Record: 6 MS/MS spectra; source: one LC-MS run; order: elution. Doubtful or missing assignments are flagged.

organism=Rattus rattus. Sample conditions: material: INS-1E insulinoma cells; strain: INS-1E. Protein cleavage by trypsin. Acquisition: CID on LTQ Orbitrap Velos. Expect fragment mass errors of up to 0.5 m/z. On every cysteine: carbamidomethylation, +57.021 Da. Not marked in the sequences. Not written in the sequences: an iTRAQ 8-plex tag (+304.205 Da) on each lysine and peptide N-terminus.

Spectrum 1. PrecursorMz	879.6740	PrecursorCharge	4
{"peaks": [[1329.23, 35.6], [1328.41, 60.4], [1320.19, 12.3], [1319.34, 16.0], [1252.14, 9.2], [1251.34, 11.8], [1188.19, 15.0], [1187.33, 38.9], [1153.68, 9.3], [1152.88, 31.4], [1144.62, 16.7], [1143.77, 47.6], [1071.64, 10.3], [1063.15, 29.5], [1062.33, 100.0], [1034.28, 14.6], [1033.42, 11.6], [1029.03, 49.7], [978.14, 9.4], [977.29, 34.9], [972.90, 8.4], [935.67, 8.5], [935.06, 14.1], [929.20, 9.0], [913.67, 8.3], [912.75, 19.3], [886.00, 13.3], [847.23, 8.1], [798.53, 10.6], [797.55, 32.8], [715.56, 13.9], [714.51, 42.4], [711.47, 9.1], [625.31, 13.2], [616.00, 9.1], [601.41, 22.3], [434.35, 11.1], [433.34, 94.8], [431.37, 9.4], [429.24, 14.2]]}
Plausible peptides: unidentified

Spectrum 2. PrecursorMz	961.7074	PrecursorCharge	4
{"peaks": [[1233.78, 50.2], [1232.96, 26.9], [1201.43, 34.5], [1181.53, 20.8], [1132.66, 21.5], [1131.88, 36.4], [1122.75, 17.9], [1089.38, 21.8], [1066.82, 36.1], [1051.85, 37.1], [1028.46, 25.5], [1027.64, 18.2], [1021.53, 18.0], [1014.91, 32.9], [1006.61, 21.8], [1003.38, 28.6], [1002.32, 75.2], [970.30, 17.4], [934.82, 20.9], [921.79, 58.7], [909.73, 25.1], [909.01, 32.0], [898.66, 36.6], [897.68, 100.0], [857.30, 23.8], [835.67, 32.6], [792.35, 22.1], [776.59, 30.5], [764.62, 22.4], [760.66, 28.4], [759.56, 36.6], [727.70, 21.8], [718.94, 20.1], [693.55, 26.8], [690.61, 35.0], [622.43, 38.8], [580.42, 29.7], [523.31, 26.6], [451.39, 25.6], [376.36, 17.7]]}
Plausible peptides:
- AFVHWYVGEGMEEGEFSEAREDM[Oxidation]AALEK at M+2 [leaning, 65%]
- AFVHWYVGEGM[Oxidation]EEGEFSEAREDMAALEK at M+2 [doubtful, 20%]
- another sequence or form [doubtful, 15%]
The site of the modification is ambiguous.
Annotated peaks (top candidate): 1002.32: y15^2, 622.43: b3, 759.56: b4, 1066.82: y16^2, 835.67: y5, 909.01: y13^2, 580.42: y2, 693.55: y3, 523.31: b2, 451.39: y1, 764.62: y4, 727.70: y10^2, 376.36: b1

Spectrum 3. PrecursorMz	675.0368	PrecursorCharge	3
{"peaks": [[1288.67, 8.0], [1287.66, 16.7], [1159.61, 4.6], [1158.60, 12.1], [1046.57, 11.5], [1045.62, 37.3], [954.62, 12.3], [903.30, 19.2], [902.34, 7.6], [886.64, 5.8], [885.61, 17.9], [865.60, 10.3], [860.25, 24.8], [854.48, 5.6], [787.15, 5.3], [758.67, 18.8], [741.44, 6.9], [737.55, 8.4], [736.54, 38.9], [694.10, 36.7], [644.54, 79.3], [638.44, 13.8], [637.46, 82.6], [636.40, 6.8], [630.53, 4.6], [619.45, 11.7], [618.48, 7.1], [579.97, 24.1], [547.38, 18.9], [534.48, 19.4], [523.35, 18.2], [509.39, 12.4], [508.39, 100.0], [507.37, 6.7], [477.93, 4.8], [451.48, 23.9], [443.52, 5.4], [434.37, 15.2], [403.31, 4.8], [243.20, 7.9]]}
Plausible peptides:
- EIAD[Dehydrated]GLCLEVEGK [fairly confident, 85%]
- another sequence or form [doubtful, 15%]
Chemical formula: C74[13C]14H147N21[15N]2O28S | Matched intensity: 80% | Cleavages seen: 9 of 12 | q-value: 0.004
Annotated peaks: 508.39: y2, 637.46: y3, 644.54: b9^2, 736.54: y4, 1045.62: b7, 694.10: b10^2, 579.97: b8^2, 451.48: y1, 547.38: b2, 758.67: b11^2, 523.35: b7^2, 885.61: b6, 1287.66: b9, 638.44: y3+i, 509.39: y2+i, 1158.60: b8, 619.45: y3-H2O, 1046.57: b7+i, 865.60: y5, 737.55: y4+i, 1288.67: b9+i, 618.48: b3, 886.64: b6+i, 443.52: b6^2, 1159.61: b8+i

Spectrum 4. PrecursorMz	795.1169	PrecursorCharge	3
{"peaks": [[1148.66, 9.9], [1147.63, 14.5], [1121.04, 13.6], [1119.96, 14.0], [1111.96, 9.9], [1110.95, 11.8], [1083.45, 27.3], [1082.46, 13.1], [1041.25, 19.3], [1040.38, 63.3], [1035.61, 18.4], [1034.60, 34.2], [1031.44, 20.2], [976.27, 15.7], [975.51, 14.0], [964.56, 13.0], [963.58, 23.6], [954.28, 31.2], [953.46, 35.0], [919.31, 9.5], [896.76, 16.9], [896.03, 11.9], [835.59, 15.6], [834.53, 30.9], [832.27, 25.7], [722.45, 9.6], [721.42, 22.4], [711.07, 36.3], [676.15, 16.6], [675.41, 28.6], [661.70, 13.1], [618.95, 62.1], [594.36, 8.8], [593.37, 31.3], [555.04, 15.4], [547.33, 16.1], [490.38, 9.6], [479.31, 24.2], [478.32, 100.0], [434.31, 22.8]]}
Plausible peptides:
- ELKEQLAELQN[Deamidated]GFVR [confident, 98%]
Chemical formula: C92[13C]14H175N27[15N]2O32 | Matched intensity: 69% | Cleavages seen: 11 of 14 | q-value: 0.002
Annotated peaks: 478.32: y4, 618.95: b5^2, 711.07: b7^2, 953.46: b11^2, 1034.60: y9, 593.37: y5, 834.53: y7, 675.41: b6^2, 832.27: b9^2, 479.31: y4+i, 963.58: y8, 434.31: b1, 721.42: y6, 1035.61: y9+i, 547.33: b2, 835.59: y7+i, 555.04: b4^2, 1147.63: y10, 975.51: y14^2, 964.56: y8+i, 896.03: b10^2, 1148.66: y10+i, 722.45: y6+i, 490.38: b3^2, 919.31: y13^2, 594.36: y5+i

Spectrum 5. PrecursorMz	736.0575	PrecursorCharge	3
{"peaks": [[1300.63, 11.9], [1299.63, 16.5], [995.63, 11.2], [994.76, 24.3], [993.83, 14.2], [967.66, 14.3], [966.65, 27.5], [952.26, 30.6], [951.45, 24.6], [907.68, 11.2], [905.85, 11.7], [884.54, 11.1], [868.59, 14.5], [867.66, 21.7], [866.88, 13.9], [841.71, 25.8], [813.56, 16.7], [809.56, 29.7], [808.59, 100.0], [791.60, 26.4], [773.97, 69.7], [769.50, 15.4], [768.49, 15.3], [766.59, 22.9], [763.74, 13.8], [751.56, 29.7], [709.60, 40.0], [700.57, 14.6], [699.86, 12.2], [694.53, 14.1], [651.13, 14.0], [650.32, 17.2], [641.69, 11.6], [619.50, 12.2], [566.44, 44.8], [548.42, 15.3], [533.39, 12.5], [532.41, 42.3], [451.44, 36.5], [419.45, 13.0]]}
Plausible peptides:
- NISFTVW[Dioxidation]DVGGQDK [fairly confident, 85%]
- another sequence or form [doubtful, 15%]
Chemical formula: C84[13C]14H152N24[15N]2O31 | Matched intensity: 59% | Cleavages seen: 12 of 13 | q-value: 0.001
Annotated peaks: 808.59: y5, 566.44: y2, 532.41: b2, 451.44: y1, 751.56: y4, 809.56: y5+i, 966.65: b6, 791.60: y5-NH3, 766.59: b4, 867.66: b5, 650.32: b8^2, 1299.63: b8, 548.42: y2-H2O, 868.59: b5+i, 967.66: b6+i, 694.53: y3, 419.45: b1, 533.39: b2+i, 699.86: b9^2, 619.50: b3, 1300.63: b8+i, 907.68: y6

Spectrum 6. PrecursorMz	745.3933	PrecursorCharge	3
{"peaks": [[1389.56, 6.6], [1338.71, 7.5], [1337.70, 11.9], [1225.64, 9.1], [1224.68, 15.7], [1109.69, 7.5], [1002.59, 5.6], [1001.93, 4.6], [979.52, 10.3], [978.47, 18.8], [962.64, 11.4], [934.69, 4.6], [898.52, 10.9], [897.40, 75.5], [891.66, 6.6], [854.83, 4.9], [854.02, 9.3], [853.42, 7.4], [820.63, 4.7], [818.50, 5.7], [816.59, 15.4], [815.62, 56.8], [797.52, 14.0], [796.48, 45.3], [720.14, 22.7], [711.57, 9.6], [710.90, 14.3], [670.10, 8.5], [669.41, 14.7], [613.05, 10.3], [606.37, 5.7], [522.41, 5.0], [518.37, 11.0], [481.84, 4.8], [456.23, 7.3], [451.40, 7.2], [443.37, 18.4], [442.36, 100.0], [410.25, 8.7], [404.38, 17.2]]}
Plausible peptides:
- VNPTVFFDITAD[Dehydrated]GEPLGR [tentative, 55%]
- VNPTVFFDITADGE[Dehydrated]PLGR [doubtful, 20%]
- VNPTVFFDIT[Dehydrated]ADGEPLGR [doubtful, 15%]
- another sequence or form [doubtful, 10%]
The site of the modification is ambiguous.
Annotated peaks (top candidate): 442.36: y4, 897.40: y9 or b14^2, 815.62: b5, 796.48: y8, 720.14: b10^2, 443.37: y4+i, 404.38: b1, 1224.68: b8, 816.59: b5+i, 669.41: b9^2, 1337.70: b9, 962.64: b6, 518.37: b2, 613.05: b8^2, 1225.64: b8+i, 1338.71: b9+i, 1109.69: b7, 481.84: b6^2, 934.69: a6